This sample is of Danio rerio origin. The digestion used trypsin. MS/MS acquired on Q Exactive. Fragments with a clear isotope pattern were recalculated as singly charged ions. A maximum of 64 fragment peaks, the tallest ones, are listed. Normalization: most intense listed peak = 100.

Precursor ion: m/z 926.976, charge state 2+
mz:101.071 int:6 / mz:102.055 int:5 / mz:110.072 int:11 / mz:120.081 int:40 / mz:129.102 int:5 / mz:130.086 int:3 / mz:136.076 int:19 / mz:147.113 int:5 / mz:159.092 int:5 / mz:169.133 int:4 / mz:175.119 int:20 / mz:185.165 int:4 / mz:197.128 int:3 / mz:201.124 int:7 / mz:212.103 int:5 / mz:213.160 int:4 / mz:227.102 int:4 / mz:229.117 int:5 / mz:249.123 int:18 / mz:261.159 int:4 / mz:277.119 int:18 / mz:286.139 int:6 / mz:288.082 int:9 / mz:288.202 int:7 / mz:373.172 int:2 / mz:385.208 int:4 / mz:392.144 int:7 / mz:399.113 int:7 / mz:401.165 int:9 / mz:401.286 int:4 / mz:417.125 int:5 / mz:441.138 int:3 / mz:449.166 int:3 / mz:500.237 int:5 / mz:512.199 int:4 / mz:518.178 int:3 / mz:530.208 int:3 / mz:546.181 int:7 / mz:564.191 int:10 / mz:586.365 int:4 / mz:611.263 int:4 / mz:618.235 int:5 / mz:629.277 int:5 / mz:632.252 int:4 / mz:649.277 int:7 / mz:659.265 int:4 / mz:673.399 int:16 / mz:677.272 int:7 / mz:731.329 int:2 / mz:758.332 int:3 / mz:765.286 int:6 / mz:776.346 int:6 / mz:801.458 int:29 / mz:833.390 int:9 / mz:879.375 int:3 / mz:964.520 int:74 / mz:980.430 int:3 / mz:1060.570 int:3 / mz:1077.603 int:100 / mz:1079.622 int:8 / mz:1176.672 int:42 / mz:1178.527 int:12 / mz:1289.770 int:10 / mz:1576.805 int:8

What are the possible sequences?
FEDGDLVLYQSNAILR - 99%

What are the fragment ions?
immonium Q: 101.071
immonium E: 102.055
immonium F: 120.081
immonium Y: 136.076
y1: 175.119
int. LV-CO: 185.165
int. DL-CO: 201.124
int. LV: 213.160
int. DL: 229.117
a2: 249.123
b2: 277.119
int. GDL: 286.139
int. DGD: 288.082
y2: 288.202
int. GDLV: 385.208
b3: 392.144
int. DGDL: 401.165
y3: 401.286
int. EDGD: 417.125
b4: 449.166
b5-H2O: 546.181
b5: 564.191
y5: 586.365
a6: 649.277
b6-H2O: 659.265
y6: 673.399
b6: 677.272
b7-H2O: 758.332
b7: 776.346
y7: 801.458
y8: 964.520
y9-NH3: 1060.570
y9: 1077.603
y10: 1176.672

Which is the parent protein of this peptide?
Glutathione S-transferase (gstp1.1, Q50LC6), residues 56 to 71.

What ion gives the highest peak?
Peak m/z 1077.603 -> y9: the last 9 residues (LYQSNAILR), charge 1+.

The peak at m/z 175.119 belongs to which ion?
m/z 175.119 is y1: the last residue (R), charge 1+.